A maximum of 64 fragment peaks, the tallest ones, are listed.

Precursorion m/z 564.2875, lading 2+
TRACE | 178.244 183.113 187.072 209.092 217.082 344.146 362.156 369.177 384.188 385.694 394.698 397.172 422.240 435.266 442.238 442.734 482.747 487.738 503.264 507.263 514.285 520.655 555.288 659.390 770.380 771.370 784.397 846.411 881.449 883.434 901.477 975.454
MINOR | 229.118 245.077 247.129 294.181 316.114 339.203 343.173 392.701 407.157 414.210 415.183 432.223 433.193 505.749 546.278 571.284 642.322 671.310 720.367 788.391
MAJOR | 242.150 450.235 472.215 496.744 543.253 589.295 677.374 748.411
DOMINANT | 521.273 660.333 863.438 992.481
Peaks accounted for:
247.129	y2
362.156	y3
433.193	y4
589.295	y5
660.333	y6
788.391	y7
394.698	y7²⁺
901.477	y8
881.449	b8
505.749	b9²⁺
229.118	y2-H2O
344.146	y3-H2O
415.183	y4-H2O
571.284	y5-H2O
642.322	y6-H2O
770.380	y7-H2O
771.370	y7-NH3
385.694	y7-H2O²⁺
442.238	y8-H2O²⁺
209.092	b2-H2O
450.235	b4-H2O
521.273	b5-H2O
677.374	b6-H2O
748.411	b7-H2O
863.438	b8-H2O
432.223	b8-H2O²⁺
992.481	b9-H2O
496.744	b9-H2O²⁺
555.288	precursor-H2O²⁺
187.072	int. AD
217.082	int. DE-CO
242.150	int. LQ
245.077	int. DE
316.114	int. ADE
339.203	int. PLQ
343.173	int. RAD
414.210	int. ARAD
472.215	int. RADE
What it could be:
1) EPLQARADEV (prob. 99%)
Mods: none | Monoisotopic mass: 1126.5619 Da | Precursor error: -1.2 ppm | Bonds covered: 8 of 9 | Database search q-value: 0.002 | Measured neutral mass: 1126.560 Da

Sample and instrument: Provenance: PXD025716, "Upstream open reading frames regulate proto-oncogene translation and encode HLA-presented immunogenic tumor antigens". The sample comes from Homo sapiens. Experimental condition: material: CD34-enriched hematopoietic progenitor cells from mobilized blood; clinical group: benign (no hematological malignancy); extract: HLA class I peptides (W6/32 immunoaffinity); method: nano-LC-MS/MS, Orbitrap Fusion Lumos, CID, positive. Note that the peptides were measured with no protease digestion. The spectra were recorded with CID fragmentation.